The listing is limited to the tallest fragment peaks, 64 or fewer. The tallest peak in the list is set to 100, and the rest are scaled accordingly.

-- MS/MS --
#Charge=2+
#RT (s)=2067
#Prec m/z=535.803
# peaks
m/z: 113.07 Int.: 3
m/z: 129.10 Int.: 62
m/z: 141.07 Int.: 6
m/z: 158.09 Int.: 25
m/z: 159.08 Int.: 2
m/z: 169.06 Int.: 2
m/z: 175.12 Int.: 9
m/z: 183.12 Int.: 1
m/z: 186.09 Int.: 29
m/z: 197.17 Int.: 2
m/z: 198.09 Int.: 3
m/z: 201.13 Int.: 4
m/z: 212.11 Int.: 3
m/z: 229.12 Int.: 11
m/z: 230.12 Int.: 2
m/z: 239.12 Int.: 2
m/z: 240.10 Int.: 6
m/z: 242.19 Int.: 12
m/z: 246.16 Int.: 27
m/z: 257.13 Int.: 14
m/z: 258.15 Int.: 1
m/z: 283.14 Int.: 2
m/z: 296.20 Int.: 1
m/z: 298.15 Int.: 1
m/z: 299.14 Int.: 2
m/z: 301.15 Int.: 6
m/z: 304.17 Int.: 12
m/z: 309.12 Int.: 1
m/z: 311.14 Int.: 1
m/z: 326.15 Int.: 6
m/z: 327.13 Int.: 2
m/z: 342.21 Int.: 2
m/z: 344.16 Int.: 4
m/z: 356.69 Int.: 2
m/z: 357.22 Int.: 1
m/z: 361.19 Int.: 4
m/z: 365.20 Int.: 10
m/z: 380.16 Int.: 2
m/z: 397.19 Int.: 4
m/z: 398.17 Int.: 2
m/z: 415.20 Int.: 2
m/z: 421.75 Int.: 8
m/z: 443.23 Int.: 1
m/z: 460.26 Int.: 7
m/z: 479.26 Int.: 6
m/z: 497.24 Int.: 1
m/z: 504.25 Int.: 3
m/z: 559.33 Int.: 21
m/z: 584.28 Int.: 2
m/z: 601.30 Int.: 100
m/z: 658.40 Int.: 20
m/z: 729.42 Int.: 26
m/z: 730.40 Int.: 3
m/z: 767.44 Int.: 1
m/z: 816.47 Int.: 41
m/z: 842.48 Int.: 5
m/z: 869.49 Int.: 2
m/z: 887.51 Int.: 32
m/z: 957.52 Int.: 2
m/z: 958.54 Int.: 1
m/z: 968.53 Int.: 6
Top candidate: LDIKPAEER
Assignment confidence: 99%
Formula: C46H79N13O16; Calculated monoisotopic mass: 1069.5768 Da; Share of listed intensity explained: 36%; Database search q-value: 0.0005; Protein's organism: Leuconostoc gelidum; Precursor neutral mass: 1069.591 Da
Fragment ions: 158.09 [y1-NH3], 175.12 [y1], 201.13 [a2], 229.12 [b2], 298.15 [internal PAE], 301.15 [y5^2], 304.17 [y2], 342.21 [b3], 356.69 [y6-NH3^2], 365.20 [y6^2], 415.20 [y3-H2O], 421.75 [y7^2], 479.26 [y8^2], 504.25 [y4], 584.28 [y5-NH3], 601.30 [y5], 767.44 [b7], 842.48 [y7], 957.52 [y8]

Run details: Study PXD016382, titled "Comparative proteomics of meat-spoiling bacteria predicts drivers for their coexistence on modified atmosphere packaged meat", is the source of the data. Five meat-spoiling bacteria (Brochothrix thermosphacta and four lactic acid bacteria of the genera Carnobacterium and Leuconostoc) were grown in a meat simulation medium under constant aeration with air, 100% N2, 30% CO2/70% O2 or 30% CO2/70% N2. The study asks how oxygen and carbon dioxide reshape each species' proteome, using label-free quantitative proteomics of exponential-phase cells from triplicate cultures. Recorded for this sample: material: bacterial cells; medium: meat simulation medium; time: exponential growth phase. Proteolysis: trypsin. MS instrument: Q Exactive HF-X | fragmentation: HCD.